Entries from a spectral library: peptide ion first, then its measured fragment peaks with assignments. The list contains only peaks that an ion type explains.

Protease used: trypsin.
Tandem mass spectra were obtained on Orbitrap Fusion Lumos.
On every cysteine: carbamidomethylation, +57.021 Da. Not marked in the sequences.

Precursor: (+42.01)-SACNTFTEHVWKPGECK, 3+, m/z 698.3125
102.05	3	a1
110.07	14	imm(H)
120.08	4	imm(F)
129.10	9	y1-18
130.05	4	b1
133.04	26	imm(C(cam))
147.11	5	y1
155.08	5	int. PG
183.08	24	b2-18
188.10	5	int. NT-28
198.09	5	int. NT-18
201.09	4	b2
204.08	5	int. AC-28
216.10	6	int. NT
232.07	10	int. AC
237.13	5	int. HV
275.08	7	int. CN
289.13	4	y2-18
307.14	24	y2
368.15	4	int. TEH
444.15	6	int. PGEC
467.23	4	int. TEHV
493.21	6	y4
572.25	10	y5-18
590.26	100	y5
635.30	5	y10^2
718.35	24	y6
829.38	11	b14^2
904.43	46	y7
938.41	6	y15-17^2
1003.50	21	y8
1140.55	26	y9
1269.60	7	y10
1370.65	17	y11
1517.72	29	y12
1618.77	29	y13
1715.79	31	y14-17
1732.81	38	y14
1892.83	19	y15
Confidence in the match: secure, 99%

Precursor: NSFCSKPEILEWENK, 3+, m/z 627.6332
102.05	5	imm(E)
120.08	40	imm(F)
129.10	61	y1-18
130.09	6	y1-17
133.04	9	imm(C(cam))
147.11	12	y1
159.09	19	imm(W)
174.09	35	a2
198.12	4	int. SK-18
202.08	23	b2
216.13	17	int. SK
227.10	12	int. PE
244.13	10	y2-17
248.07	8	int. CS
261.16	38	y2
298.12	5	int. EW-18
308.11	10	int. FC
316.13	6	int. EW
331.14	8	b3-18
340.18	14	int. PEI
349.15	12	b3
372.19	12	y3-18
390.20	11	y3
395.14	5	int. SFC
453.27	5	int. PEIL
576.28	41	y4
582.31	8	int. PEILE
643.34	4	y10^2
687.31	13	y5-18
705.32	38	y5
757.87	5	y12-18^2
758.37	6	y12-17^2
768.39	8	int. PEILEW
818.40	33	y6
840.41	15	y13^2
931.49	14	y7
1060.52	7	y8
1140.55	8	y9-17
1157.58	100	y9
1532.74	43	y12
1766.84	8	y14
Confidence in the match: secure, 99%

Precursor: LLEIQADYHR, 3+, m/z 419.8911
101.07	22	imm(Q)
102.05	6	imm(E)
110.07	11	imm(H)
136.08	14	imm(Y)
158.09	3	y1-17
175.12	42	y1
199.18	74	a2
215.14	80	int. LE-28
225.12	17	int. LE-18
227.18	19	b2
238.12	9	y3^2
242.15	12	int. IQ
243.13	30	int. LE
295.15	7	y2-17
312.18	26	y2
315.13	5	int. QAD
331.16	3	y5^2
353.18	17	int. EIQ-18
356.22	8	b3
371.19	5	int. EIQ
386.18	23	y6-18^2
395.18	3	y6^2
416.15	3	int. DYH
458.22	5	y3-17
475.24	68	y3
507.24	3	y8-18^2
573.24	6	y4-17
590.27	47	y4
643.29	3	y5-18
644.28	5	y5-17
661.30	100	y5
771.35	9	y6-18
772.34	90	y6-17
789.36	87	y6
902.44	25	y7
Confidence in the match: secure, 99%

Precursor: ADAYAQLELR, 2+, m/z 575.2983
101.07	2	imm(Q)
136.08	30	imm(Y)
159.08	9	a2
175.12	9	y1
187.07	22	b2
200.10	3	int. AQ
207.11	16	int. AY-28
230.11	3	a3
235.11	7	int. AY
258.11	25	b3
288.20	14	y2
306.15	2	int. AYA
350.14	3	int. DAY
363.17	2	int. YAQ
393.18	5	a4
417.24	10	y3
421.17	5	b4
530.33	21	y4
640.37	3	y5-18
641.36	7	y5-17
658.39	39	y5
729.42	100	y6
892.49	42	y7
963.52	22	y8
1078.55	2	y9
Confidence in the match: secure, 99%

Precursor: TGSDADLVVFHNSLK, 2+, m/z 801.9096
110.07	8	imm(H)
130.09	7	y1-17
131.08	11	a2
147.11	13	y1
159.08	37	b2
203.07	10	int. SD
228.10	8	b3-18
242.08	7	int. GSD-18
246.11	15	b3
252.11	12	int. HN
260.09	9	int. GSD
260.20	6	y2
274.10	8	int. SDA
285.13	10	int. FH
300.16	8	int. ADL
302.10	14	int. DAD
331.12	8	int. GSDA
339.14	7	int. HNS
343.13	25	b4-18
347.23	12	y3
361.14	29	b4
384.20	11	int. VFH
389.13	18	int. SDAD
399.18	8	int. FHN
414.16	16	b5-18
415.18	9	int. DADL
432.17	14	b5
444.25	7	y4-17
461.27	41	y4
486.21	9	int. FHNS
498.24	9	int. VFHN
529.19	34	b6-18
547.20	34	b6
598.33	62	y5
632.29	8	a7
642.27	18	b7-18
660.28	19	b7
728.38	7	y6-17
741.34	9	b8-18
745.40	78	y6
759.35	10	b8
827.44	8	y7-17
844.47	100	y7
926.51	7	y8-17
943.54	75	y8
1056.62	37	y9
1171.65	37	y10
1242.68	16	y11
1357.71	10	y12
Confidence in the match: secure, 99%

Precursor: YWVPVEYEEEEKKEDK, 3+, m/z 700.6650
129.10	8	y1-18
136.08	29	imm(Y)
147.11	4	y1
159.09	3	imm(W)
169.13	29	int. VP-28
187.09	8	y3-18^2
197.13	20	int. VP
229.12	3	int. VE
259.09	4	int. EE
262.14	8	y2
322.15	52	a2
326.17	18	int. PVE
350.15	76	b2
373.17	4	y3-18
391.18	3	y3
425.24	3	int. VPVE
449.22	3	b3
489.23	5	int. PVEY
519.28	6	y4
618.27	2	int. PVEYE
647.37	5	y5
776.41	4	y6
777.86	7	y12^2
867.42	3	y14-17^2
905.45	7	y7
1034.50	12	y8
1163.54	14	y9
1326.60	27	y10
1437.62	22	y11-18
1455.65	7	y11
1554.72	3	y12
1633.76	15	y13-18
1651.76	100	y13
Confidence in the match: secure, 99%